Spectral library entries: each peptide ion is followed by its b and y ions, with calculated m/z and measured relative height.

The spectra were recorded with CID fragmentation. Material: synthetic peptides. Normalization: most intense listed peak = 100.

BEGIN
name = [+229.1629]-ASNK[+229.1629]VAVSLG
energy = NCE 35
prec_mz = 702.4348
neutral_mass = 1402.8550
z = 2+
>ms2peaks
301.207(3) "b1"; 388.239(1) "b2";
479.808(22) "b5²⁺"; 502.282(6) "b3";
515.326(78) "b6²⁺"; 552.335(3) "y9²⁺";
564.861(100) "b7²⁺"; 608.377(90) "b8²⁺";
664.919(96) "b9²⁺"; 859.540(2) "b4";
902.587(2) "y7"; 958.609(3) "b5";
1016.630(1) "y8"; 1029.646(3) "b6";
1103.662(6) "y9"; 1128.714(2) "b7"
END

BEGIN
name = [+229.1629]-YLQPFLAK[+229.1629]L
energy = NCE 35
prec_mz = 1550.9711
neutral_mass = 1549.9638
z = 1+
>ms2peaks
489.360(6) "y2"; 506.318(6) "b2";
560.397(9) "y3"; 634.376(30) "b3";
673.481(8) "y4"; 731.429(3) "b4";
820.549(2) "y5"; 878.497(19) "b5";
917.602(80) "y6"; 991.581(33) "b6";
1045.661(13) "y7"; 1062.619(37) "b7";
1158.745(22) "y8"; 1419.876(100) "b8"
END

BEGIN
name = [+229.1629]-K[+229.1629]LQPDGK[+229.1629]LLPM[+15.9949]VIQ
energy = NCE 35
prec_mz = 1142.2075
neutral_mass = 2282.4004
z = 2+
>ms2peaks
587.428(11) "b1"; 603.317(11) "y5";
700.512(7) "b2"; 716.401(2) "y6";
728.426(8) "y11²⁺"; 784.511(20) "b8²⁺";
828.571(28) "b3"; 829.485(9) "y7";
841.053(100) "b9²⁺"; 889.579(4) "b10²⁺";
925.624(2) "b4"; 963.097(16) "b11²⁺";
1012.631(44) "b12²⁺"; 1040.651(85) "b5";
1069.173(86) "b13²⁺"; 1097.672(10) "b6";
1243.765(39) "y9"; 1454.930(5) "b7";
1455.844(12) "y11"; 1568.014(9) "b8";
1681.098(44) "b9"; 1696.987(4) "y13"
END

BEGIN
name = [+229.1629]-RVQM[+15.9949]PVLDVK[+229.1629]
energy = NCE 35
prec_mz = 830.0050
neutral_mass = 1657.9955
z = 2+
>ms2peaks
376.276(25) "y1"; 475.344(100) "y2";
802.524(25) "y5"; 1184.666(62) "b8"
END

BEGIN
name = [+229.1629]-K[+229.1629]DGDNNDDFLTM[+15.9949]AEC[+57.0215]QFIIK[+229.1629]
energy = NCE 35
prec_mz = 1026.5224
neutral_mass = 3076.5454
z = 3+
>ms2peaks
351.731(16) "b2²⁺"; 375.260(4) "y4²⁺";
376.276(42) "y1"; 437.755(22) "b4²⁺";
439.289(2) "y5²⁺"; 489.360(42) "y2";
494.777(4) "b5²⁺"; 519.304(4) "y6²⁺";
551.798(6) "b6²⁺"; 587.428(6) "b1";
602.444(32) "y3"; 609.312(36) "b7²⁺";
619.344(6) "y8²⁺"; 666.825(100) "b8²⁺";
692.862(4) "y9²⁺"; 702.455(20) "b2";
740.359(32) "b9²⁺"; 743.386(14) "y10²⁺";
749.512(48) "y4"; 759.477(4) "b3";
796.901(56) "b10²⁺"; 799.928(6) "y11²⁺";
847.425(26) "b11²⁺"; 873.462(8) "y12²⁺";
874.503(18) "b4"; 877.571(24) "y5";
920.943(18) "b12²⁺"; 930.975(22) "y13²⁺";
956.462(16) "b13²⁺"; 988.546(16) "b5";
1037.602(32) "y6"; 1045.510(4) "y15²⁺";
1100.998(16) "b15²⁺"; 1102.589(10) "b6";
1160.045(4) "y17²⁺"; 1165.027(36) "b16²⁺";
1166.644(28) "y7"; 1217.616(14) "b7";
1237.681(34) "y8"; 1238.562(68) "b17²⁺";
1246.070(2) "y19²⁺"; 1295.104(50) "b18²⁺";
1332.643(14) "b8"; 1351.646(52) "b19²⁺";
1384.717(12) "y9"; 1479.712(8) "b9";
1485.764(14) "y10"; 1592.796(14) "b10";
1598.848(2) "y11"; 1693.843(8) "b11";
1745.917(10) "y12"; 1860.944(6) "y13"
END

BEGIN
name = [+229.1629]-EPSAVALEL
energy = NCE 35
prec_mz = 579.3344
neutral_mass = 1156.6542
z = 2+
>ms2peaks
261.145(26) "y2"; 359.213(7) "b1";
374.229(11) "y3"; 445.266(19) "y4";
456.266(7) "b2"; 543.298(4) "b3";
544.334(7) "y5"; 614.335(7) "b4";
713.403(44) "b5"; 784.440(52) "b6";
799.456(4) "y8"; 897.524(100) "b7";
1026.567(4) "b8"
END

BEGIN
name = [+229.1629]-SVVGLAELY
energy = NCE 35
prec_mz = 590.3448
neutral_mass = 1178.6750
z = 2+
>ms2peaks
295.165(16) "y2"; 424.208(5) "y3";
495.245(16) "y4"; 515.339(5) "b3";
572.361(11) "b4"; 685.445(21) "b5";
756.482(16) "b6"; 885.524(100) "b7";
998.608(42) "b8"
END

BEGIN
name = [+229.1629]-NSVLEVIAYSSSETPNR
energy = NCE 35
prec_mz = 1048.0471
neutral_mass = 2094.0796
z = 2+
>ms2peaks
344.213(10) "b1"; 386.215(5) "y3";
431.245(27) "b2"; 487.262(35) "y4";
530.314(38) "b3"; 556.254(1) "y10²⁺";
616.305(5) "y5"; 643.398(40) "b4";
703.337(8) "y6"; 726.852(1) "y13²⁺";
772.440(100) "b5"; 783.394(7) "y14²⁺";
790.369(11) "y7"; 832.928(4) "y15²⁺";
871.509(82) "b6"; 877.401(42) "y8";
984.593(73) "b7"; 1040.464(16) "y9";
1055.630(30) "b8"; 1111.501(74) "y10";
1218.693(25) "b9"; 1224.585(60) "y11";
1305.725(15) "b10"; 1323.654(51) "y12";
1452.697(43) "y13"; 1479.789(2) "b12";
1565.781(38) "y14"; 1608.832(22) "b13";
1664.849(13) "y15"; 1709.880(6) "b14";
1751.881(16) "y16"; 1920.975(13) "b16"
END

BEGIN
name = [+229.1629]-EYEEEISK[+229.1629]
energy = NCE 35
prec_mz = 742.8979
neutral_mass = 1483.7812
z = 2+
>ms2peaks
359.213(60) "b1"; 376.276(36) "y1";
463.308(80) "y2"; 522.276(40) "b2";
576.392(81) "y3"; 651.319(80) "b3";
705.434(60) "y4"; 780.361(60) "b4";
834.477(73) "y5"; 909.404(100) "b5";
963.520(41) "y6"; 1022.488(56) "b6";
1109.520(26) "b7"; 1126.583(79) "y7"
END

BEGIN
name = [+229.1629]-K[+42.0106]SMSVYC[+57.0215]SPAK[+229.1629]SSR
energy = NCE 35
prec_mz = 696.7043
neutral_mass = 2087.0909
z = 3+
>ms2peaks
244.158(2) "b2²⁺"; 262.151(2) "y2";
349.183(3) "y3"; 353.724(7) "y4²⁺";
389.243(2) "y5²⁺"; 400.276(17) "b1";
402.728(2) "b5²⁺"; 437.769(14) "y6²⁺";
481.285(4) "y7²⁺"; 484.260(5) "b6²⁺";
487.308(9) "b2"; 561.300(13) "y8²⁺";
618.348(11) "b3"; 642.832(20) "y9²⁺";
656.317(3) "b9²⁺"; 705.380(17) "b4";
706.441(8) "y4"; 735.882(13) "y11²⁺";
777.478(6) "y5"; 801.402(14) "y12²⁺";
804.449(47) "b5"; 844.919(78) "y13²⁺";
870.465(14) "b11²⁺"; 874.531(25) "y6";
913.981(11) "b12²⁺"; 957.497(39) "b13²⁺";
961.563(16) "y7"; 967.512(100) "b6";
1121.594(13) "y8"; 1127.543(8) "b7";
1214.575(6) "b8"; 1284.657(11) "y9";
1383.725(2) "y10"; 1470.757(2) "y11";
1688.830(3) "y13"
END

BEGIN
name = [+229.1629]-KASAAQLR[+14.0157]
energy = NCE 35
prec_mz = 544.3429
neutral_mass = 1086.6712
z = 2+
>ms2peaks
189.135(44) "y1"; 251.161(2) "y4²⁺";
286.679(3) "y5²⁺"; 294.189(6) "b4²⁺";
302.219(9) "y2"; 329.708(20) "b5²⁺";
330.195(11) "y6²⁺"; 358.265(7) "b1";
365.714(1) "y7²⁺"; 393.737(21) "b6²⁺";
429.302(36) "b2"; 430.277(13) "y3";
450.279(16) "b7²⁺"; 501.314(15) "y4";
516.334(93) "b3"; 572.352(8) "y5";
587.371(36) "b4"; 658.409(48) "b5";
659.383(41) "y6"; 730.421(10) "y7";
786.467(92) "b6"; 899.551(100) "b7"
END

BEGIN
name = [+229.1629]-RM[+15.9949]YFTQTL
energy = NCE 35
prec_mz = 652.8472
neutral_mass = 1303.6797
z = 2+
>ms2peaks
233.150(8) "y2"; 361.208(3) "y3";
386.271(6) "b1"; 422.223(2) "b4²⁺";
462.256(2) "y4"; 472.747(6) "b5²⁺";
533.307(30) "b2"; 536.776(57) "b6²⁺";
587.300(100) "b7²⁺"; 609.324(7) "y5";
696.370(4) "b3"; 772.388(2) "y6";
843.438(8) "b4"; 919.423(2) "y7";
944.486(5) "b5"; 1072.545(10) "b6";
1173.592(1) "b7"
END

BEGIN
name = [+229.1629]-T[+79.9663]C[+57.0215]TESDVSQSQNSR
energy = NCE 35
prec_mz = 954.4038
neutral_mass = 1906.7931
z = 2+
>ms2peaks
411.184(1) "b1"; 591.284(2) "y5";
801.305(1) "b4"; 806.375(3) "y7";
888.337(1) "b5"; 905.444(100) "y8";
1003.364(4) "b6"; 1102.432(1) "b7";
1107.503(2) "y10"; 1337.593(1) "y12";
1497.623(2) "y13"
END

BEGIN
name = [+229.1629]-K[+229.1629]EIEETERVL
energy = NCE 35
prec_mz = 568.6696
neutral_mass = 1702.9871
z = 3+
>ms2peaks
231.170(4) "y2"; 294.218(12) "b1²⁺";
358.739(100) "b2²⁺"; 387.271(32) "y3";
415.281(40) "b3²⁺"; 479.802(80) "b4²⁺";
516.314(24) "y4"; 544.324(40) "b5²⁺";
594.847(28) "b6²⁺"; 617.362(28) "y5";
659.369(96) "b7²⁺"; 716.471(16) "b2";
737.419(16) "b8²⁺"; 746.404(24) "y6";
875.447(24) "y7"; 988.531(20) "y8";
1117.573(8) "y9"
END